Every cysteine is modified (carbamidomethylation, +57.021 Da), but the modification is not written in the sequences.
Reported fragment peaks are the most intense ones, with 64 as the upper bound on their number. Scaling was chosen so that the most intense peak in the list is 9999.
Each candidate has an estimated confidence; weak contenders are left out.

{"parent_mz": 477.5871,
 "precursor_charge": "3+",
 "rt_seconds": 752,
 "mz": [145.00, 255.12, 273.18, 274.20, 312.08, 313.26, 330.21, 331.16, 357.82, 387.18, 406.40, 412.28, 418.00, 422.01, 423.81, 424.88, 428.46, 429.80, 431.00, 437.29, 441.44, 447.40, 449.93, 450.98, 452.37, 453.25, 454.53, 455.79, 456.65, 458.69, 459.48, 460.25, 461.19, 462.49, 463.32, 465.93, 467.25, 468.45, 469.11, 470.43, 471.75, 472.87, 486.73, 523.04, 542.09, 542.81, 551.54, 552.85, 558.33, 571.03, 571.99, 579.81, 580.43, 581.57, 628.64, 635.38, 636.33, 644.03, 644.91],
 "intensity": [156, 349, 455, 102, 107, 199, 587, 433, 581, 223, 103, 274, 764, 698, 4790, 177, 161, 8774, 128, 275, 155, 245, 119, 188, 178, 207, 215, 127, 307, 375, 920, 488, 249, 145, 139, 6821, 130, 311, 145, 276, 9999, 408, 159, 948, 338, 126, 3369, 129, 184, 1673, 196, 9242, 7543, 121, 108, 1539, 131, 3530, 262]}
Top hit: GSQGGTTQRVQGVR
Certainty: almost certain, 99%
Other candidates: none close
PTMs: none; Molecular formula: C56H99N23O21; Monoisotopic mass: 1429.7386 Da
Peak identities: 255.12 b3-H2O; 273.18 b3; 330.21 b4; 357.82 y6++; 387.18 b5; 422.01 y7++; 429.80 y12+++; 437.29 b9++; 459.48 y4; 471.75 prec-H2O+++; 523.04 y9++; 551.54 y10++; 644.03 y12++

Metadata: Acquired on Orbitrap Fusion ETD with CID. Fragments were measured at unit resolution, so match them within 0.5 m/z. These are synthetic peptides, not a digest.